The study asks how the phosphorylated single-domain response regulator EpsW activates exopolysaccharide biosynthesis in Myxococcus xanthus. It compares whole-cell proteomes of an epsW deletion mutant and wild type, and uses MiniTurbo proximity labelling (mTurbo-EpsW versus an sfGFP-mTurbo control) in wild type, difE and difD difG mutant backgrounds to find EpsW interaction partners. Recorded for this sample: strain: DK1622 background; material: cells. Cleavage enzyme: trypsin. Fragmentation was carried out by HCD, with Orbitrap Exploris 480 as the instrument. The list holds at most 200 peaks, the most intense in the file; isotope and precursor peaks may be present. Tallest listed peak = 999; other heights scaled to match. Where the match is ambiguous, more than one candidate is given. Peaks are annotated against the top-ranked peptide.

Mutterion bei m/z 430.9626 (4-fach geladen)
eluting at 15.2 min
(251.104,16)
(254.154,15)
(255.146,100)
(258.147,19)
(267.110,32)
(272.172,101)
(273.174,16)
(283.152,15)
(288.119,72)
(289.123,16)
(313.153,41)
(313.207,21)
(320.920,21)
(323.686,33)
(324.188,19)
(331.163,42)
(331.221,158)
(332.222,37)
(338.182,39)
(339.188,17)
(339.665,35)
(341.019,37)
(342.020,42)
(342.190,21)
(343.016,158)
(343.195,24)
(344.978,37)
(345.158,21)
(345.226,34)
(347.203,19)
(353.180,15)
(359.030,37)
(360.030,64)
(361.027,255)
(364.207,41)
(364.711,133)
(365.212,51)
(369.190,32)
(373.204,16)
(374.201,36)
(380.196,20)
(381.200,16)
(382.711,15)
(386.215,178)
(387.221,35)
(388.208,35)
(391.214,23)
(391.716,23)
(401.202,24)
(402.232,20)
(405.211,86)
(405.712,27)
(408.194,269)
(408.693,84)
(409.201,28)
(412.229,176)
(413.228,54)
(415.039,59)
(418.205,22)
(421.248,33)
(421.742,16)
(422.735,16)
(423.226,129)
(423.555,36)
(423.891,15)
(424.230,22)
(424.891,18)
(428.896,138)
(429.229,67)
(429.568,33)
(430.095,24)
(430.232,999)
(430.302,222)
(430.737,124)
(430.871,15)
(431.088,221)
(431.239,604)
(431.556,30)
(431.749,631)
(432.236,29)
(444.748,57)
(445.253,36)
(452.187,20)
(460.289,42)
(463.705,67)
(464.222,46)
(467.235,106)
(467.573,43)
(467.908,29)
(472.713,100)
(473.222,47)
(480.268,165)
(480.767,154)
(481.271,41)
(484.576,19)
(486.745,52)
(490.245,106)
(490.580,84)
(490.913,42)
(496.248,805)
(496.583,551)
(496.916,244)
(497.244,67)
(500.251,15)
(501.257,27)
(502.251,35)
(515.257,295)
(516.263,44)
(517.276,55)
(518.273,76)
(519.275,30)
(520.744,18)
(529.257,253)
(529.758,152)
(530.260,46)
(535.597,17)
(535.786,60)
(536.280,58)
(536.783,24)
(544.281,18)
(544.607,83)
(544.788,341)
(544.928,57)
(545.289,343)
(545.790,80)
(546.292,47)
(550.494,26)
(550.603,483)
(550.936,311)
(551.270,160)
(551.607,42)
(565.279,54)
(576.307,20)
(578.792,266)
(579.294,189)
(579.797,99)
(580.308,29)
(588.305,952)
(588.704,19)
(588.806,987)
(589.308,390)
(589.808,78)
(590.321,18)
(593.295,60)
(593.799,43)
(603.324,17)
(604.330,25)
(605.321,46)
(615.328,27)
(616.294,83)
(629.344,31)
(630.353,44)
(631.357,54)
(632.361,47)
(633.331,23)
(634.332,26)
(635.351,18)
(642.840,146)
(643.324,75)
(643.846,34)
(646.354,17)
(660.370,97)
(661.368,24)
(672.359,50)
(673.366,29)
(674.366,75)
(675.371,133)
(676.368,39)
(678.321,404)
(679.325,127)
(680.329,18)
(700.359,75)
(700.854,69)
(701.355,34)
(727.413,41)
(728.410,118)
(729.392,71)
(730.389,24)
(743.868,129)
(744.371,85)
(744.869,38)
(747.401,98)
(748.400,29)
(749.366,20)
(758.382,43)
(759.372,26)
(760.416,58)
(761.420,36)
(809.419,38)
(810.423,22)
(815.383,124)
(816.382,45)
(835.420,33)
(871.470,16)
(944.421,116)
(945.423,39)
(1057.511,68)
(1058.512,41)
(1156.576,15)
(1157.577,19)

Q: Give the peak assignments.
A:
272.172: y2
386.215: y3
515.257: y4
678.321: y5
339.665: y5 2+
815.383: y6
408.194: y6 2+
944.421: y7
472.713: y7 2+
1057.511: y8
529.257: y8 2+
1156.576: y9
578.792: y9 2+
642.840: y10 2+
428.896: y10 3+
700.359: y11 2+
467.235: y11 3+
743.868: y12 2+
496.248: y12 3+
550.603: y13 3+
255.146: y2-NH3
369.190: y3-NH3
497.244: y4-H2O
463.705: y7-H2O 2+
520.744: y8-NH3 2+
634.332: y10-NH3 2+
313.153: internal SDK-H2O
331.163: internal SDK
343.195: internal DKV
380.196: internal IEH
430.232: internal SDKV
273.174: y2 iso1
387.221: y3 iso1
408.693: y6 2+ iso1
429.229: y10 3+ iso1
429.568: y10 3+ iso2
467.573: y11 3+ iso1
467.908: y11 3+ iso2
496.583: y12 3+ iso1
496.916: y12 3+ iso2
516.263: y4 iso1
529.758: y8 2+ iso1
530.260: y8 2+ iso2
550.936: y13 3+ iso1
551.270: y13 3+ iso2
551.607: y13 3+ iso3
579.294: y9 2+ iso1
579.797: y9 2+ iso2
679.325: y5 iso1
680.329: y5 iso2
700.854: y11 2+ iso1
701.355: y11 2+ iso2
744.371: y12 2+ iso1
744.869: y12 2+ iso2
816.382: y6 iso1
945.423: y7 iso1
1058.512: y8 iso1
1157.577: y9 iso1

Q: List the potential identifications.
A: AYSDKVIEHYENPR
Estimated probability: 0.99